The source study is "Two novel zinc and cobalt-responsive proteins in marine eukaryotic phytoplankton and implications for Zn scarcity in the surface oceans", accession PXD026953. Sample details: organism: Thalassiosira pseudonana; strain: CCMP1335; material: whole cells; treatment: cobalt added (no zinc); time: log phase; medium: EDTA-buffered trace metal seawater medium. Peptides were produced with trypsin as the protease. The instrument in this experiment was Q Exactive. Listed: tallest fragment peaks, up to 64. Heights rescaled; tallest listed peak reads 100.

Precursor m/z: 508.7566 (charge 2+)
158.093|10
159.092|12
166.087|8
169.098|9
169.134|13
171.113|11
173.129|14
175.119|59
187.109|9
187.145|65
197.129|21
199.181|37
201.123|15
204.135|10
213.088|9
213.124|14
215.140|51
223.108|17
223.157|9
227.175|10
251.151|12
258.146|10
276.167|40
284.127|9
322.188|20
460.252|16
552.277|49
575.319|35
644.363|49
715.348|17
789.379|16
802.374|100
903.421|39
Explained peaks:
175.119  y1
276.167  y2
552.277  y4
715.348  y5
802.374  y6
903.421  y7
215.140  b2
158.093  y1-NH3
197.129  b2-H2O
187.145  a2
Proposed peptides:
* LTSYFETR: high
Mods: none; Elemental formula: C46H69N11O15; Calculated mass: 1015.4975 Da; Precursor mass error: +1.2 ppm; Intensity explained: 55%; Cleavages seen: 6 of 7; Order taken from the database: F5-E6